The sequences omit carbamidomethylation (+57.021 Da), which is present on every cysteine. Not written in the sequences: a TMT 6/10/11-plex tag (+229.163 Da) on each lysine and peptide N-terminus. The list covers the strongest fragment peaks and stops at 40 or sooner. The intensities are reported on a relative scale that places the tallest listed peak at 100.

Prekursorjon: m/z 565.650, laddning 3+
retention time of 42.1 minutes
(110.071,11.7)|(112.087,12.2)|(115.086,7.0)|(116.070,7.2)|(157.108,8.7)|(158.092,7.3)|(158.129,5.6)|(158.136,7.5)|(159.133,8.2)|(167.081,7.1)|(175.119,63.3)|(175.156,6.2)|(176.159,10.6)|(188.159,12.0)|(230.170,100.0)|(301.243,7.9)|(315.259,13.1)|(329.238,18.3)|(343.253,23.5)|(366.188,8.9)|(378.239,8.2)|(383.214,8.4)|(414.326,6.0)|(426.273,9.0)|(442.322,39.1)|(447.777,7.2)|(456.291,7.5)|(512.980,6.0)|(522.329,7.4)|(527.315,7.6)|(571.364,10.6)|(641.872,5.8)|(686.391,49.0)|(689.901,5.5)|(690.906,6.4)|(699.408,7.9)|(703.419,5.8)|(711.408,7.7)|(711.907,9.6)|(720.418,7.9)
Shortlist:
* LVEDKPGS(ph)RR	0.99
Formula: C64[13C]8H126N19[15N]2O23P | Backbone bonds with an ion: 6 of 9 | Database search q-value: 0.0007 | Species: Homo sapiens | Residues the ladder does not order: P6-R9
Assignments: 175.119 -> y1, 343.253 -> b1, 442.322 -> b2, 571.364 -> b3, 686.391 -> b4, 522.329 -> b5 2+, 157.108 -> y1-H2O, 158.092 -> y1-NH3, 456.291 -> y6-H3PO4 2+, 315.259 -> a1, 414.326 -> a2, 112.087 -> immonium R-NH3, 230.170 -> tag ion

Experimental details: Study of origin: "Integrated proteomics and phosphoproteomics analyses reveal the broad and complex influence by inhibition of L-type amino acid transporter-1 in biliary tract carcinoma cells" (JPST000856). Taxon: Homo sapiens. Experimental condition: strain: KKU-100; material: biliary tract cancer cells; extract: IMAC phosphopeptide enrichment. The digesting enzyme was trypsin. Measured on Q Exactive.